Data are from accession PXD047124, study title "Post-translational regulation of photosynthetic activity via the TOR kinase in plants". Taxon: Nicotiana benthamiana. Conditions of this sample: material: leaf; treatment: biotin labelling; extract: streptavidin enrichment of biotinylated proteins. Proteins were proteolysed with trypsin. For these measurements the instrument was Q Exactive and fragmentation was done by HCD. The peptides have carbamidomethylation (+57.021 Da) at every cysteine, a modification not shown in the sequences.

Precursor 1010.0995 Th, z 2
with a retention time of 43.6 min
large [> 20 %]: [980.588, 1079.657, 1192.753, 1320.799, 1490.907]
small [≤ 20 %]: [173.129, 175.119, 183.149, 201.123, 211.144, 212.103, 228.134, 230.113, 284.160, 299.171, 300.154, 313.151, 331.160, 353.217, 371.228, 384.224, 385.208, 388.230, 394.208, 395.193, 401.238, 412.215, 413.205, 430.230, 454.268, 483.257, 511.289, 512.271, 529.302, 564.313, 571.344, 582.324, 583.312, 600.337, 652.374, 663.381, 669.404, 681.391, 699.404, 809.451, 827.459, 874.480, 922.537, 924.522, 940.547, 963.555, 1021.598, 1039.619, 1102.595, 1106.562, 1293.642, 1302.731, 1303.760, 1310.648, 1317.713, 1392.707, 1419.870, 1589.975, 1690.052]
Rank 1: QTTVVAVQLVPTLPAINVR (confidence 99%)
Modified residues: none
Chemical formula: C91H159N25O26
Theoretical neutral mass: 2018.1888 Da
Error: -2.2 ppm
Intensity explained: 80%
Backbone bonds with an ion: 12 of 18
Order not fixed by the main ion series: Q1-T2, P11-L13, P14-I16, N17-V18
Explained peaks: int(TV-CO) 173.129; y1+ 175.119; int(LP-CO) 183.149; int(TV) 201.123; int(LP) 211.144; b2-H2O+ 212.103; int(VQ) 228.134; b2+ 230.113; int(AVQ) 299.171; b3-H2O+ 313.151; b3+ 331.160; int(TVVA) 371.228; y3+ 388.230; int(TTVV) 401.238; b4-H2O+ 412.215; b4-NH3+ 413.205; b4+ 430.230; b5-H2O+ 511.289; b5-NH3+ 512.271; b5+ 529.302; b6-H2O+ 582.324; b6-NH3+ 583.312; b6+ 600.337; y6-NH3+ 652.374; y6+ 669.404; b7-H2O+ 681.391; b7+ 699.404; b8-H2O+ 809.451; b8+ 827.459; b9-H2O+ 922.537; b9+ 940.547; y9-NH3+ 963.555; y9+ 980.588; b10-H2O+ 1021.598; b10+ 1039.619; y10+ 1079.657; y12+ 1320.799; y13+ 1419.870; y14+ 1490.907; y15+ 1589.975